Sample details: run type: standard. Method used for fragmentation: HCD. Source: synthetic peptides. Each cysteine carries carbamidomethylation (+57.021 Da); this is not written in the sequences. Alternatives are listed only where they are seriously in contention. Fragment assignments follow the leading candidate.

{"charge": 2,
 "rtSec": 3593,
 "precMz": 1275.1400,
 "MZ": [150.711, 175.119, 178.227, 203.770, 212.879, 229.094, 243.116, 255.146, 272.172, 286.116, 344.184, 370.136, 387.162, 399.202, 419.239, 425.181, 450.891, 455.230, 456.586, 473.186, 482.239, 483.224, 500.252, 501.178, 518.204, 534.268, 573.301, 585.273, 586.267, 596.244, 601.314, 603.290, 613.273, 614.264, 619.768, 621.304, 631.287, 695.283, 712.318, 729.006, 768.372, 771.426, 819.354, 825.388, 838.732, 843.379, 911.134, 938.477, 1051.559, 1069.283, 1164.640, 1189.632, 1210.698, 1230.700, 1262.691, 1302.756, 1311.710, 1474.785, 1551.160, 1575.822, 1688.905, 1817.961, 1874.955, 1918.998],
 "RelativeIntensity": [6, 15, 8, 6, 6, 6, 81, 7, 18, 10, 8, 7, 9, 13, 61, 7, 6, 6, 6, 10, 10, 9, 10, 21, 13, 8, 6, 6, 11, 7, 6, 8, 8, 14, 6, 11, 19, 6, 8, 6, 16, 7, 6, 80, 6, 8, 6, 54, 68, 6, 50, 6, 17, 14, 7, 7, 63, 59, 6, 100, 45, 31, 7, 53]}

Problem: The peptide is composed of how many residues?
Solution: 23 residues.

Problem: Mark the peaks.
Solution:
175.119 → y_1
229.094 → internal GGN
255.146 → y_2-NH3
272.172 → y_2
286.116 → internal GGGN
344.184 → internal ITE
419.239 → y_3
501.178 → b_6-NH3
518.204 → b_6
534.268 → y_4
603.290 → y_5-H2O
613.273 → b_7-H2O
614.264 → b_7-NH3
621.304 → y_5
631.287 → b_7
768.372 → y_6
825.388 → y_7
938.477 → y_8
1051.559 → y_9
1164.640 → y_10
1311.710 → y_11
1474.785 → y_12
1575.822 → y_13
1688.905 → y_14
1817.961 → y_15
1918.998 → y_16

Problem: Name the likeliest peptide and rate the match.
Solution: MTGGGNITEITYFILLGFSDFPR 99%

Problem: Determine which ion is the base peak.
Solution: m/z 1575.822 is identified as y_13, representing the last 13 residues (TYFILLGFSDFPR), charge 1+.

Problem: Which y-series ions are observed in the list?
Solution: y1, y2, y3, y4, y5, y6, y7, y8, y9, y10, y11, y12, y13, y14, y15 and y16.

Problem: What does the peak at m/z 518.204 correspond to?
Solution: m/z: 518.204 | Ion: b_6 | Description: the first 6 residues (MTGGGN), charge 1+